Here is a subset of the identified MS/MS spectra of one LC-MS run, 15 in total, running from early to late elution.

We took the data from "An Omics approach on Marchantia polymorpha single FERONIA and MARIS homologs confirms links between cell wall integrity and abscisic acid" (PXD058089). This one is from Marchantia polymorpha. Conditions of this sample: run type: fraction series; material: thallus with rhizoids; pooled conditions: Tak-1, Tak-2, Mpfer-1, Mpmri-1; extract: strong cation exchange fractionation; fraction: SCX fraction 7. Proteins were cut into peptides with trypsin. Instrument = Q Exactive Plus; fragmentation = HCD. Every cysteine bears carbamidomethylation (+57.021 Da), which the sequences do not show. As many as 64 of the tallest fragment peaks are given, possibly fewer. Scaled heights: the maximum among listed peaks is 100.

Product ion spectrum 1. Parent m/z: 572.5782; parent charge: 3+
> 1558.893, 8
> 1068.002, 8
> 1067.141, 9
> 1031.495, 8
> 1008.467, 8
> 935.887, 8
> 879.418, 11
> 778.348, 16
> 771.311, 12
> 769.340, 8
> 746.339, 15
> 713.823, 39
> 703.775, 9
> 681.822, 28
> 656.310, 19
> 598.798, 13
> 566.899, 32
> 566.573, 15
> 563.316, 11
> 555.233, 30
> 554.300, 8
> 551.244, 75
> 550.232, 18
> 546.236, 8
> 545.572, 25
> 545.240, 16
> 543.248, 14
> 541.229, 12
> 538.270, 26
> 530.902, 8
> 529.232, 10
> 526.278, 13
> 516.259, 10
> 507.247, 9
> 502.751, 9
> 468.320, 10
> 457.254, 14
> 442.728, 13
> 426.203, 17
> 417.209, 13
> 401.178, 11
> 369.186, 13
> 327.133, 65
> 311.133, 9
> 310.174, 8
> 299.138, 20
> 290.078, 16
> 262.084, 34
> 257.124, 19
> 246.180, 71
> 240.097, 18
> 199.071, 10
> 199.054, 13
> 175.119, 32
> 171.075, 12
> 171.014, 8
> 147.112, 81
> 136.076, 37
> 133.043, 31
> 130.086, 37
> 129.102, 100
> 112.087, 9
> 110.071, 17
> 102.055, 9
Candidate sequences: {"CEDDKCPRPM(ox)TYK": "99%"}
Ion assignments:
E immonium	102.055
R-17 immonium	112.087
y1-18	129.102
y1-17	130.086
a1	133.043
Y immonium	136.076
y1	147.112
a2	262.084
b2	290.078
y2	310.174
y4-17	541.229
p-64^3	551.244
p-18^3	566.573
p-17^3	566.899
y9^2	598.798
y10^2	656.310
y11-64^2	681.822
b11^2	703.775
y11^2	713.823
y12-18^2	769.340
y12^2	778.348

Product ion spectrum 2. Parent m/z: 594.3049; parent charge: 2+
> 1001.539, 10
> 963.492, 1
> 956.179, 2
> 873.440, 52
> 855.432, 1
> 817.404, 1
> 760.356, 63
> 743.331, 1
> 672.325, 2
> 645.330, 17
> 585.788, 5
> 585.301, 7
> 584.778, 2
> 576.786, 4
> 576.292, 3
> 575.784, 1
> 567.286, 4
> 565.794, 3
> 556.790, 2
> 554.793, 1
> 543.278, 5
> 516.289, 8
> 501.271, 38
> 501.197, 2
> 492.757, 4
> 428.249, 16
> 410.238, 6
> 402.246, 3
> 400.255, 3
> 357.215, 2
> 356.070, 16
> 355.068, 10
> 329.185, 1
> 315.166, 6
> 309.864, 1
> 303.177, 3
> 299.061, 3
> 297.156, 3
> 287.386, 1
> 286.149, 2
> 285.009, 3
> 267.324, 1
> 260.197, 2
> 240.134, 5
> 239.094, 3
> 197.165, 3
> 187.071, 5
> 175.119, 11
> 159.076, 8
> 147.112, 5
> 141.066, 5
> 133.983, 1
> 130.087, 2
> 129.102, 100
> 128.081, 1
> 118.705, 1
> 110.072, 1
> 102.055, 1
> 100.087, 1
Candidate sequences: {"GEKIDENVQR": "99%"}
Ion assignments:
E immonium	102.055
a2	159.076
y1	175.119
b2	187.071
y2-17	286.149
b3-18	297.156
y2	303.177
b3	315.166
internal KID	357.215
a4	400.255
y3	402.246
b4-18	410.238
b4	428.249
y8-17^2	492.757
y8^2	501.271
y4	516.289
b5	543.278
y9-18^2	556.790
y9^2	565.794
p-18^2	585.301
p-17^2	585.788
y5	645.330
b6	672.325
y6-17	743.331
y6	760.356
y7-18	855.432
y7	873.440
y8	1001.539

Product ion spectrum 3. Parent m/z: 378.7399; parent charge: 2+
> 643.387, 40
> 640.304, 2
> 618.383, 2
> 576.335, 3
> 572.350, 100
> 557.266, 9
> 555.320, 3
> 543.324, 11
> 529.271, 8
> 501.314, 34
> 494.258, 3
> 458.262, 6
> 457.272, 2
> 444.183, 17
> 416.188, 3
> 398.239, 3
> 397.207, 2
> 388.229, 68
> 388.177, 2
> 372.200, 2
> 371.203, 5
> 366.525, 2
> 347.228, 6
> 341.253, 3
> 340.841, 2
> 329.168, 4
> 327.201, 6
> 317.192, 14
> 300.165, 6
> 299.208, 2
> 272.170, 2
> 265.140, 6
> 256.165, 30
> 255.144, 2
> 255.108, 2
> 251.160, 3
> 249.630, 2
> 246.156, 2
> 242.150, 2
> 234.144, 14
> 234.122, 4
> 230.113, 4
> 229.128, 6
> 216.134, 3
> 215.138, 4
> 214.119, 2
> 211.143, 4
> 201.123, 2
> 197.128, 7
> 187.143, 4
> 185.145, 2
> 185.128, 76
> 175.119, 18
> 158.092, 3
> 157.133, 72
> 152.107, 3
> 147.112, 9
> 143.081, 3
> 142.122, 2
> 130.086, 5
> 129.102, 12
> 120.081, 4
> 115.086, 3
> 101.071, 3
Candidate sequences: {"LAAIAAAR": "99%"}
Ion assignments:
internal AA-28	115.086
internal AA	143.081
a2	157.133
y1-17	158.092
y1	175.119
b2	185.128
internal AAA	214.119
y2-17	229.128
y2	246.156
y5^2	251.160
b3	256.165
y3-17	300.165
y3	317.192
internal AAIA	327.201
y4-17	371.203
y4	388.229
y5	501.314
y6-17	555.320
y6	572.350
y7	643.387

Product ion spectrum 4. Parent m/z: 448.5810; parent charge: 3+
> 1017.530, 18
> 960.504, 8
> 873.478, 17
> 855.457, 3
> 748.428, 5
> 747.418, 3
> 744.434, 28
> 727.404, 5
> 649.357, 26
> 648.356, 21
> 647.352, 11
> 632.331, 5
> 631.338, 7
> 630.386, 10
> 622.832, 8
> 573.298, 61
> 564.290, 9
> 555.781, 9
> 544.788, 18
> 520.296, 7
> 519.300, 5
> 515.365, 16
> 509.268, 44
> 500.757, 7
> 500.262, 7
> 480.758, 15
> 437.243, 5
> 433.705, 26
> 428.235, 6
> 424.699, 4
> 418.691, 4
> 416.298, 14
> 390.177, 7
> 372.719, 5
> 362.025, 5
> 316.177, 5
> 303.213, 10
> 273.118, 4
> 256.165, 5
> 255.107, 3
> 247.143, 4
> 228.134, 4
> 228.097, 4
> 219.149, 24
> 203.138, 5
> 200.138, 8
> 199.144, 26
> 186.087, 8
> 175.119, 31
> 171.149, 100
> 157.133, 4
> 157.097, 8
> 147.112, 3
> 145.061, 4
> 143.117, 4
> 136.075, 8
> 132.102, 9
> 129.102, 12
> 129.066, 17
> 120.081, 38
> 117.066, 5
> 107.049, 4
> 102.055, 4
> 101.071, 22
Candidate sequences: {"VVGAGSENDVLKR": "99%"}
Ion assignments:
internal GA-28	101.071
E immonium	102.055
internal GS-28	117.066
internal GA	129.066
internal VG-28	129.102
internal GS	145.061
internal VG	157.097
a2	171.149
y1	175.119
internal GAG	186.087
b2	199.144
y3-17^2	200.138
internal VGA	228.134
b3	256.165
internal GAGS	273.118
y2	303.213
y6^2	372.719
y3	416.298
y7-18^2	428.235
y7^2	437.243
y8^2	480.758
y9-18^2	500.262
y9-17^2	500.757
y9^2	509.268
y4	515.365
y10^2	544.788
y11-18^2	564.290
y11^2	573.298
y12^2	622.832
y5	630.386
y6-17	727.404
y6	744.434
y7	873.478
y8	960.504
y9	1017.530

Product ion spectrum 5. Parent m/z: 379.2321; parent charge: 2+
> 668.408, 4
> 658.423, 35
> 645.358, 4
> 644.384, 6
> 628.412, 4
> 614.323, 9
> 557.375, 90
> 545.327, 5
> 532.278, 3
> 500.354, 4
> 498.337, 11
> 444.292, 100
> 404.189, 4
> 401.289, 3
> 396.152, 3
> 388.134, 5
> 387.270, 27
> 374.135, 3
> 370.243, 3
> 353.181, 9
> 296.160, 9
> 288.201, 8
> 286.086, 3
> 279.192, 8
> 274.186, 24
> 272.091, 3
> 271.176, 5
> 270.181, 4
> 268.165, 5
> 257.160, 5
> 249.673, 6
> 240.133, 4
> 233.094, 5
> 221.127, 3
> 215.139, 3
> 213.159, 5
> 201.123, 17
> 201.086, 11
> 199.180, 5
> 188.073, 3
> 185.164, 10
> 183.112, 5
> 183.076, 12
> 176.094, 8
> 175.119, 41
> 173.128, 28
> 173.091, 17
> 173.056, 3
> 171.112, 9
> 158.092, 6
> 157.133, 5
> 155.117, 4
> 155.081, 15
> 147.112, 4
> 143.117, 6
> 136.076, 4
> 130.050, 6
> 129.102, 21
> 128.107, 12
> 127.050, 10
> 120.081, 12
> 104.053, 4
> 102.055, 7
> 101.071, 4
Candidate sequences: {"EALGLVR": "99%"}
Ion assignments:
a1	102.055
internal LG-28	143.117
y1-17	158.092
internal LG	171.112
a2	173.091
y1	175.119
b2-18	183.076
internal LV-28	185.164
b2	201.086
internal LV	213.159
y2-17	257.160
internal GLV	270.181
y2	274.186
y5^2	279.192
b3-18	296.160
b4-18	353.181
y3-17	370.243
y3	387.270
y4	444.292
y5	557.375
y6	628.412

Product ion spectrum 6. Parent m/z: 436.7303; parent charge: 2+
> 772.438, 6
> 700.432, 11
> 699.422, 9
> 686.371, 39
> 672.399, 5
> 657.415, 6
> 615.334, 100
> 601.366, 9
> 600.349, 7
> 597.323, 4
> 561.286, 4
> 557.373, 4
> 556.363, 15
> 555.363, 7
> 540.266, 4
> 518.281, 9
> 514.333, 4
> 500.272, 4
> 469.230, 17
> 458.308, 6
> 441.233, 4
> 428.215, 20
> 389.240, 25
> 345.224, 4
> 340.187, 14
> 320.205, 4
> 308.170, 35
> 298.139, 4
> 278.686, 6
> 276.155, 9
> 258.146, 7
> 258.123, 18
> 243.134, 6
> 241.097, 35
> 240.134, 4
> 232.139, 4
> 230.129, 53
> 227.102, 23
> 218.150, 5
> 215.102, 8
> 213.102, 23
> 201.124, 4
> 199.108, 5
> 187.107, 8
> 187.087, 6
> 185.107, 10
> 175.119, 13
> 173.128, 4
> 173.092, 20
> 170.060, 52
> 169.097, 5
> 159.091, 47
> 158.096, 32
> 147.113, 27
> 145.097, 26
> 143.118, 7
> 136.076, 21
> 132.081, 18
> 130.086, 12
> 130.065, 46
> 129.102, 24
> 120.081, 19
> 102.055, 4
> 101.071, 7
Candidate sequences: {"WAPELEK": "99%"}
Ion assignments:
E immonium	102.055
y1-18	129.102
y1-17	130.086
y1	147.113
W immonium	159.091
internal AP	169.097
internal PE-28	199.108
internal PE	227.102
a2	230.129
internal EL	243.134
b2	258.123
y2-18	258.146
y2	276.155
internal APE	298.139
y5^2	308.170
internal PEL	340.187
y3	389.240
p-17^2	428.215
internal PELE	469.230
y4-18	500.272
y4	518.281
y5-18	597.323
y5	615.334
y6	686.371

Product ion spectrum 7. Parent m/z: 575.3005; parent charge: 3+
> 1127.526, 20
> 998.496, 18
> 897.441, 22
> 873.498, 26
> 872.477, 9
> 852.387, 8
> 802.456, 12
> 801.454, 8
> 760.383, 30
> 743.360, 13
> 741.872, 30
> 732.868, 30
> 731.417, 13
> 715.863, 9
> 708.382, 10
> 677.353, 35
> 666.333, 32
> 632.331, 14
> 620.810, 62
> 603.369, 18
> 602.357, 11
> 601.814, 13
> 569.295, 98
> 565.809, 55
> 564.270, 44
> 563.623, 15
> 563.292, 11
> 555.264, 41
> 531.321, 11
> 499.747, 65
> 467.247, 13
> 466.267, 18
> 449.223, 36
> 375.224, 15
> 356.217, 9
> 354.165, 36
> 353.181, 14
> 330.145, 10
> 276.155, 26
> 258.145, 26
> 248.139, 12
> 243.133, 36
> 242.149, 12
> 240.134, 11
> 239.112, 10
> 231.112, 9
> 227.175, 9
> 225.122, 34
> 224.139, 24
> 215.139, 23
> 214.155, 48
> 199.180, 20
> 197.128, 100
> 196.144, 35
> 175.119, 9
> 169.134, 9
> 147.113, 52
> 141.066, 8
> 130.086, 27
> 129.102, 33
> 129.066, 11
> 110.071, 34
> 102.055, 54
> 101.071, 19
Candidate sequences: {"QLELIETHQQEVEK": "99%"}
Ion assignments:
a1	101.071
E immonium	102.055
H immonium	110.071
y1-18	129.102
y1-17	130.086
y1	147.113
internal LI-28	199.180
a2	214.155
internal LE-28	215.139
b2-18	224.139
b2-17	225.122
internal LI	227.175
internal TH	239.112
b2	242.149
internal LE	243.133
y2-18	258.145
y2	276.155
b3-18	353.181
b3-17	354.165
internal LEL	356.217
y3	375.224
y7^2	449.223
b4-18	466.267
b4-17	467.247
y8^2	499.747
y9-18^2	555.264
y9^2	564.270
p-18^3	569.295
b10-18^2	601.814
y10^2	620.810
b11-18^2	666.333
y11^2	677.353
b12-18^2	715.863
y12-18^2	732.868
y12^2	741.872
y6-17	743.360
y6	760.383
y7	897.441
y8	998.496
y9	1127.526

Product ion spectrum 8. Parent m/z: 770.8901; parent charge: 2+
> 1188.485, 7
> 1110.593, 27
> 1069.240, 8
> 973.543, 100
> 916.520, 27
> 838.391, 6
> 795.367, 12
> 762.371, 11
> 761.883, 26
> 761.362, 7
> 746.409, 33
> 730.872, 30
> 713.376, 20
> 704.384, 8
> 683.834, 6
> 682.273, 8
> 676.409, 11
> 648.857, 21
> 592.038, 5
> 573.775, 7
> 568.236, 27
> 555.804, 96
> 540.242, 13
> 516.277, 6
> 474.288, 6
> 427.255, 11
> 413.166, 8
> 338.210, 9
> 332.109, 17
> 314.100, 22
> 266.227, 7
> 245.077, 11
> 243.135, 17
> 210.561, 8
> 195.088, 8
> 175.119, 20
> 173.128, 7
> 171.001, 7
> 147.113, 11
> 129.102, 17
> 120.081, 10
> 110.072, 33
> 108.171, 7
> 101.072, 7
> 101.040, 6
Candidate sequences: {"DESVHGGIGSLSGAVR": "99%"}
Ion assignments:
H immonium	110.072
y1	175.119
internal HG	195.088
b2	245.077
b3-18	314.100
b3	332.109
b4-18	413.166
a5	540.242
y12^2	555.804
b5	568.236
y14^2	648.857
b7	682.273
b15^2	683.834
y15^2	713.376
y8	746.409
p-18^2	761.883
p-17^2	762.371
b8	795.367
y10	916.520
y11	973.543
y12	1110.593

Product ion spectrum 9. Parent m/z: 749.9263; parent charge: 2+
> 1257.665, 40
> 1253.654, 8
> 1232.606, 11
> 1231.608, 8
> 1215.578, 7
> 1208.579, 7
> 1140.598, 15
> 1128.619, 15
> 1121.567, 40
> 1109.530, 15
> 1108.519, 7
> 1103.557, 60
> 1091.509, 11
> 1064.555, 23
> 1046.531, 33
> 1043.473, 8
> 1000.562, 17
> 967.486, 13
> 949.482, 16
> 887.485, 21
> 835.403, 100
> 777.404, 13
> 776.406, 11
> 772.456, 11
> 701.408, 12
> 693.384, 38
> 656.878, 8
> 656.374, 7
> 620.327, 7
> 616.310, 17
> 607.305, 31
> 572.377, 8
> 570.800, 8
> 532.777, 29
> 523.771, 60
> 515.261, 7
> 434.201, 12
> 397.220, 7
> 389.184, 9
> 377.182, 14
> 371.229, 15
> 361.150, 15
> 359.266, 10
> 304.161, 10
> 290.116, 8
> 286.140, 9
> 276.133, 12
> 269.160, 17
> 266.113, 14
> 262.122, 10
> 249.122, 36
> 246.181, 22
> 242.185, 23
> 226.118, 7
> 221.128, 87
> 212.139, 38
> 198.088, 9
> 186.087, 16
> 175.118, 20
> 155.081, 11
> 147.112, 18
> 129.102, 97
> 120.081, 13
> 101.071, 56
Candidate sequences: {"IKEQLDAENVIVK": "99%"}
Ion assignments:
Q immonium	101.071
y1-18	129.102
y1	147.112
b2	242.185
y2	246.181
y3	359.266
b3	371.229
b10^2	570.800
y5	572.377
y11-18^2	620.327
y12^2	693.384
y6	701.408
y7	772.456
y8	887.485
y9	1000.562
y10	1128.619
b10	1140.598
b11	1253.654
y11	1257.665

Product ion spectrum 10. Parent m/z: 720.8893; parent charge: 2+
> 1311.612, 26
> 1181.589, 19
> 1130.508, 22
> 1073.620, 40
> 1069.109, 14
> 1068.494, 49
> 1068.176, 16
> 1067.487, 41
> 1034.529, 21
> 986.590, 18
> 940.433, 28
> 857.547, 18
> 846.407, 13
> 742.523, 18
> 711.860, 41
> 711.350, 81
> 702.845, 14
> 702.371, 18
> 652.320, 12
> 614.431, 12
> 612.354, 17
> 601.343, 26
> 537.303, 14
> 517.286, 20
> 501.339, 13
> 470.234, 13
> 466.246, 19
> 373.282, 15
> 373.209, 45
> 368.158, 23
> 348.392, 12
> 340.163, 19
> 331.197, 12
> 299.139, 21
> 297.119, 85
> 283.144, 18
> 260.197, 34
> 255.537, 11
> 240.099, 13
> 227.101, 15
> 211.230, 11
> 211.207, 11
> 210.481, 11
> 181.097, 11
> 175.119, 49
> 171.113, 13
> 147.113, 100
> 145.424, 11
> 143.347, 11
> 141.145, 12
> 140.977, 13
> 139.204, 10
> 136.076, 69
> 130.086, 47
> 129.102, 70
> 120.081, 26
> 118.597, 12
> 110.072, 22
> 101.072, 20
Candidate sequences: {"(pyro)-QQGASEDKLQLLK": "99%"}
Ion assignments:
Q immonium	101.072
y1-18	129.102
y1-17	130.086
y1	147.113
b2	240.099
y2	260.197
b3	297.119
a4	340.163
b4	368.158
y3	373.282
y4	501.339
y11^2	601.343
y5	614.431
y6	742.523
y7	857.547
b9	940.433
y8	986.590
b10	1068.494
y9	1073.620
b11	1181.589

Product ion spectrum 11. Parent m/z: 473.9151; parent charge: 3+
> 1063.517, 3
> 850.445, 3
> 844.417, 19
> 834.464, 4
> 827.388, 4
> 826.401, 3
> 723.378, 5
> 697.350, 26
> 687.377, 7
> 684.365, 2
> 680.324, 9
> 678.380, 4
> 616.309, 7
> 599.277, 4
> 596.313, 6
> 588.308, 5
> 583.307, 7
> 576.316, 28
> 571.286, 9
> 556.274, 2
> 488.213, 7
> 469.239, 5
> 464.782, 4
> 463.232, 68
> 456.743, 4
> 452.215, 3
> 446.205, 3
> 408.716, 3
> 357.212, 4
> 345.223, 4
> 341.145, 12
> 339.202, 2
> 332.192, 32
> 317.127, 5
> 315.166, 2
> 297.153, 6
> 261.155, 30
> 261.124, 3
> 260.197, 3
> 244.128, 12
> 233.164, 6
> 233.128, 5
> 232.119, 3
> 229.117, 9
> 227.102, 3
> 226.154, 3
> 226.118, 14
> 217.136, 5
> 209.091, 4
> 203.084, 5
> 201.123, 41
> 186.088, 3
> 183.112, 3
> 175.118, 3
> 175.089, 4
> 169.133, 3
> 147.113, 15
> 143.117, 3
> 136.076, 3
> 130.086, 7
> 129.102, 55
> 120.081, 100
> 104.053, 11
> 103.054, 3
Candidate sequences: {"DLKPENFLMANK": "99%"}
Ion assignments:
M immonium	104.053
F immonium	120.081
y1-18	129.102
y1-17	130.086
y1	147.113
internal MA-28	175.089
internal AN	186.088
a2	201.123
internal MA	203.084
internal PE-18	209.091
internal KP	226.154
internal PE	227.102
b2	229.117
y4^2	232.119
y2-17	244.128
y2	261.155
y3-17	315.166
internal MAN	317.127
y3	332.192
b3-18	339.202
internal PEN	341.145
b3	357.212
y4-17	446.205
y4	463.232
internal KPEN	469.239
internal PENF	488.213
b10-18^2	571.286
y5	576.316
b5	583.307
y10^2	596.313
b6-17	680.324
b6	697.350
y6	723.378
b7-18	826.401
b7-17	827.388
b7	844.417
y9	1063.517

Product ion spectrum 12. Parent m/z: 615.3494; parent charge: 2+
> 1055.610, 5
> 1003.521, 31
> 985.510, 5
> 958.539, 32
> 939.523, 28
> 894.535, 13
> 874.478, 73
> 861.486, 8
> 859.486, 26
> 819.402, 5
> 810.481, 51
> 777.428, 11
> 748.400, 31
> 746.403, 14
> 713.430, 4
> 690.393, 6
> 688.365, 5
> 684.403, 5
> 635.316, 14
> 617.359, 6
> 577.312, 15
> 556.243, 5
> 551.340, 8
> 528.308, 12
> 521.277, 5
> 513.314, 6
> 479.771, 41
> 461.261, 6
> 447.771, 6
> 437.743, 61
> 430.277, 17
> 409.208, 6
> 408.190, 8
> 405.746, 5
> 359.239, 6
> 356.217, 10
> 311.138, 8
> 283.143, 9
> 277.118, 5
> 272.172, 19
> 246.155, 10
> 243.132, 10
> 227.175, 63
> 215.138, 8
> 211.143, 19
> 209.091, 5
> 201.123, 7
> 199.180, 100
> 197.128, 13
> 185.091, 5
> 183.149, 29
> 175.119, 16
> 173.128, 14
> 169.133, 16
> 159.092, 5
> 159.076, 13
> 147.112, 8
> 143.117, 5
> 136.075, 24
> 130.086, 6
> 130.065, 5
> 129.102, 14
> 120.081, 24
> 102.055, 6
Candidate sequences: {"TGLPIINIM(ox)NK": "99%"}
Ion assignments:
y1-18	129.102
y1-17	130.086
y1	147.112
b2	159.076
y3	408.190
y8-64^2	447.771
y8^2	479.771
y4	521.277
y5	635.316
y6-64	684.403
y6	748.400
y7	861.486
y8-64	894.535
y8	958.539

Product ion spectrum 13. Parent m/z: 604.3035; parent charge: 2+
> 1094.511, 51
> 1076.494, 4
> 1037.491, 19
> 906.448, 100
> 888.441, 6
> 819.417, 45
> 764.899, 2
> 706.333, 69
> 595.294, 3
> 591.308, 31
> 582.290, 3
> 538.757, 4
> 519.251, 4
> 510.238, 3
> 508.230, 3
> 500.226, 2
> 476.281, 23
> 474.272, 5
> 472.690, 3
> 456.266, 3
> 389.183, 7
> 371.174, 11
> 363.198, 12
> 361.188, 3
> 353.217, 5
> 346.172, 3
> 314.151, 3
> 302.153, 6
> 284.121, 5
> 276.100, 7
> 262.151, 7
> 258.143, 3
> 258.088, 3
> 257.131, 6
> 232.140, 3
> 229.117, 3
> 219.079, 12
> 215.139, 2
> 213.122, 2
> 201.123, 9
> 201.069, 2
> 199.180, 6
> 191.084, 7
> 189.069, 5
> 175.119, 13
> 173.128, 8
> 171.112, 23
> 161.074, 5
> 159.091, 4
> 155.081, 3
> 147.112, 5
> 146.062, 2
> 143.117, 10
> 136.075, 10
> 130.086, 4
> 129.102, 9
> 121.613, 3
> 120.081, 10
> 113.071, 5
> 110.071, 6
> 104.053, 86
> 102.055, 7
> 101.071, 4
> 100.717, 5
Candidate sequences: {"LGMSLDDLTSR": "99%"}
Ion assignments:
M immonium	104.053
a2	143.117
internal GM-28	161.074
b2	171.112
internal SL-28	173.128
y1	175.119
internal GM	189.069
internal MS-28	191.084
internal MS-18	201.069
internal SL	201.123
internal LT	215.139
internal MS	219.079
internal LD	229.117
internal GMS-18	258.088
y2	262.151
internal GMS	276.100
b3	302.153
y3-17	346.172
a4	361.188
y3	363.198
b4-18	371.174
b4	389.183
y4	476.281
y9-18^2	510.238
y9^2	519.251
y10-18^2	538.757
y5	591.308
p-18^2	595.294
y6	706.333
y7	819.417
y8-18	888.441
y8	906.448
y9	1037.491
y10-18	1076.494
y10	1094.511

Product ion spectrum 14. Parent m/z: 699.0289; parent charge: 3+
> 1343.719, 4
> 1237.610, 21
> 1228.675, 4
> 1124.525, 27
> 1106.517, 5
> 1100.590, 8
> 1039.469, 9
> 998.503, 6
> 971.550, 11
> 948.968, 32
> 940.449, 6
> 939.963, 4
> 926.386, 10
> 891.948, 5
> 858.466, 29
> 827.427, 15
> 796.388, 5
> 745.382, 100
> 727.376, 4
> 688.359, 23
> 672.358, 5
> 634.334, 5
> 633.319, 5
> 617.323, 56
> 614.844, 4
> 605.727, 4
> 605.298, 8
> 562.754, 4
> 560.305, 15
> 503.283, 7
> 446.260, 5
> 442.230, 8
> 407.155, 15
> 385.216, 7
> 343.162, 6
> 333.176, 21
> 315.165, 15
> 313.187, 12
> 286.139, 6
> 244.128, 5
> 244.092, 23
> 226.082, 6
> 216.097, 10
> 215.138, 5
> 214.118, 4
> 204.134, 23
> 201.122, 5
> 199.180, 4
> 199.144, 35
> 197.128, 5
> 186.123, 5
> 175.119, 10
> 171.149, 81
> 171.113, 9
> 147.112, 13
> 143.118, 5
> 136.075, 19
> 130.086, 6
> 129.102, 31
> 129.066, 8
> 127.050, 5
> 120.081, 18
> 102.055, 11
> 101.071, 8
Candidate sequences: {"VVNEYFDKELLGAGGGIEGK": "99%"}
Ion assignments:
internal GA-28	101.071
E immonium	102.055
F immonium	120.081
internal GA	129.066
y1-18	129.102
y1-17	130.086
Y immonium	136.075
internal LG-28	143.118
y1	147.112
internal LG	171.113
a2	171.149
y2-18	186.123
b2	199.144
y2	204.134
internal VN	214.118
internal NE-28	216.097
internal NE-18	226.082
internal NE	244.092
internal DK	244.128
b3	313.187
y3-18	315.165
y3	333.176
internal VNE	343.162
internal NEY	407.155
b4	442.230
y4	446.260
y5	503.283
y6	560.305
b5	605.298
y13^2	614.844
y7	617.323
y14^2	672.358
y8	688.359
y9-18	727.376
y9	745.382
y16^2	827.427
y10	858.466
y17^2	891.948
y18-18^2	939.963
y18-17^2	940.449
y18^2	948.968
y11	971.550
y19^2	998.503
y12	1100.590
b9-18	1106.517
b9	1124.525
b10	1237.610
y14	1343.719

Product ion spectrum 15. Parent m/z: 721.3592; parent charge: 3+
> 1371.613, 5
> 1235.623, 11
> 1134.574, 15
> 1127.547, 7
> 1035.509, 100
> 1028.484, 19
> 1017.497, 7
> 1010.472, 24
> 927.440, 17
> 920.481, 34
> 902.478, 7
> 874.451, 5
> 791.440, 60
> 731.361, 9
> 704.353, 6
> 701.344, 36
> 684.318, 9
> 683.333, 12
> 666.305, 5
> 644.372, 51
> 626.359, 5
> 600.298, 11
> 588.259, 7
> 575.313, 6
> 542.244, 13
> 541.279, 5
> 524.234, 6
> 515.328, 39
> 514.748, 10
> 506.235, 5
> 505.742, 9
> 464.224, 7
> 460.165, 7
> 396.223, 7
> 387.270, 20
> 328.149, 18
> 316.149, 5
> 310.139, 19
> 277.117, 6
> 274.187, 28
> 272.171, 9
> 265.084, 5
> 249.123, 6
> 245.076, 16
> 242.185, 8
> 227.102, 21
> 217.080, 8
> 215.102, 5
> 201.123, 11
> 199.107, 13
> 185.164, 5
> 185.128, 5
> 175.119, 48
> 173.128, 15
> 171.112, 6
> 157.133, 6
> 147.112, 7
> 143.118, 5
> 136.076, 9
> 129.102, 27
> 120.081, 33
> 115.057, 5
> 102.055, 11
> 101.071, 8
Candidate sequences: {"LKDNETPETVDEFEQLVR": "99%"}
Ion assignments:
Q immonium	101.071
E immonium	102.055
F immonium	120.081
internal TP-28	171.112
internal TV-28	173.128
y1	175.119
internal TP	199.107
internal TV	201.123
internal VD	215.102
internal DE-28	217.080
internal PE	227.102
b2	242.185
internal DE	245.076
internal EF-28	249.123
y2	274.187
internal EF	277.117
internal ETP-18	310.139
internal TVD	316.149
internal ETP	328.149
y3	387.270
y6^2	396.223
internal DNET	460.165
b8^2	464.224
b9-18^2	505.742
b9-17^2	506.235
b9^2	514.748
y4	515.328
internal PETVD	542.244
b5	600.298
y5-18	626.359
y5	644.372
b6-18	683.333
b6-17	684.318
b6	701.344
y12^2	731.361
y6	791.440
y7-18	902.478
y7	920.481
b8	927.440
b9-18	1010.472
y8-18	1017.497
b9	1028.484
y8	1035.509
b10	1127.547
y9	1134.574
y10	1235.623
b12	1371.613